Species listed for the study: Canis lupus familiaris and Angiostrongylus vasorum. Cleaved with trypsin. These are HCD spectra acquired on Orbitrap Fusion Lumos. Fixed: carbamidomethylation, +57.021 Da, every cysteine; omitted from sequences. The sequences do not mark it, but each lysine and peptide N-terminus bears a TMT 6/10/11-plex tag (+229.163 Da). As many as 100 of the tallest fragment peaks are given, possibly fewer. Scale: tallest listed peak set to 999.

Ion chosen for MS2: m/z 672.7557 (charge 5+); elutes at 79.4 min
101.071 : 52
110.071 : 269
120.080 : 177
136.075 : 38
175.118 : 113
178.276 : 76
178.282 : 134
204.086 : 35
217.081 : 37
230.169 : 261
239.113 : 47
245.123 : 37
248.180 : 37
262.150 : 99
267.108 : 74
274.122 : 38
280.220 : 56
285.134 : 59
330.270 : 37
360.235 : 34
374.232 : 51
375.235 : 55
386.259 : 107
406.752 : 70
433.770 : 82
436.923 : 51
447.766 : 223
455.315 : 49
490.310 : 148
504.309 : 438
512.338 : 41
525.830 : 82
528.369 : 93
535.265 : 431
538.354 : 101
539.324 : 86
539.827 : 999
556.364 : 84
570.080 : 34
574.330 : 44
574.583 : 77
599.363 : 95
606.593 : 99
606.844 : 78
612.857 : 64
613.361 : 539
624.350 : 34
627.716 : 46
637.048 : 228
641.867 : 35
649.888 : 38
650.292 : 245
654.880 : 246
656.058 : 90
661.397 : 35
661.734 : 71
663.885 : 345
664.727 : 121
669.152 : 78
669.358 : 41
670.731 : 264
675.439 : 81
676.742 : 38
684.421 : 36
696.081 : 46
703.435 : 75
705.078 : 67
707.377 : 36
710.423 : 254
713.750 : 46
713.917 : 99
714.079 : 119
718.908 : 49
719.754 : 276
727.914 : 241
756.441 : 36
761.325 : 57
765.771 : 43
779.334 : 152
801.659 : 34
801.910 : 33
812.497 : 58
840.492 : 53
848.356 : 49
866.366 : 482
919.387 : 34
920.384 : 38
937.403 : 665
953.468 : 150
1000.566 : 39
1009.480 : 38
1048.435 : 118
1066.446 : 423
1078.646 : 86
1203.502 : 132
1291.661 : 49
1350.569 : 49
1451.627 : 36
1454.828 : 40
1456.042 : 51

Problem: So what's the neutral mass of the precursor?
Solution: 3358.742 Da, from (m/z − 1.00728) × 5.

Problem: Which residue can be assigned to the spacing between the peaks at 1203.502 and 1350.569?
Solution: The interval measures 147.067 and matches phenylalanine (F), residue mass 147.068.

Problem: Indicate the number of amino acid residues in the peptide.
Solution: Number of residues: 22.

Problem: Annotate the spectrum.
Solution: 175.118 (y1) | 262.150 (y2) | 375.235 (y3) | 535.265 (y4) | 650.292 (y5) | 779.334 (y6) | 866.366 (y7) | 937.403 (y8) | 1066.446 (y9) | 1203.502 (y10) | 1350.569 (y11) | 1451.627 (y12) | 953.468 (y14^2) | 374.232 (b2^2) | 447.766 (b3^2) | 504.309 (b4^2) | 1078.646 (b5) | 539.827 (b5^2) | 613.361 (b6^2) | 663.885 (b7^2) | 1454.828 (b8) | 727.914 (b8^2) | 637.048 (b10^3) | 670.731 (b11^3) | 719.754 (b12^3) | 245.123 (y2-NH3) | 761.325 (y6-H2O) | 848.356 (y7-H2O) | 919.387 (y8-H2O) | 920.384 (y8-NH3) | 1048.435 (y9-H2O) | 654.880 (b7-H2O^2) | 718.908 (b8-H2O^2) | 669.152 (p-H2O^5) | 217.081 (int. SE) | 239.113 (int. HE-CO) | 267.108 (int. HE) | 274.122 (int. CI) | 285.134 (int. FH) | 455.315 (int. PK) | 538.354 (int. PKT-H2O) | 556.364 (int. PKT) | 684.421 (int. TQPK) | 703.435 (int. PKTF) | 840.492 (int. PKTFH) | 101.071 (immonium Q) | 110.071 (immonium H) | 120.080 (immonium F) | 230.169 (intact tag) | 669.358 (p-H2O^5 13C)

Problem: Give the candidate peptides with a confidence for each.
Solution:
#1 KCFLAFTQPKTFHEASEDCISR (very high, 99%)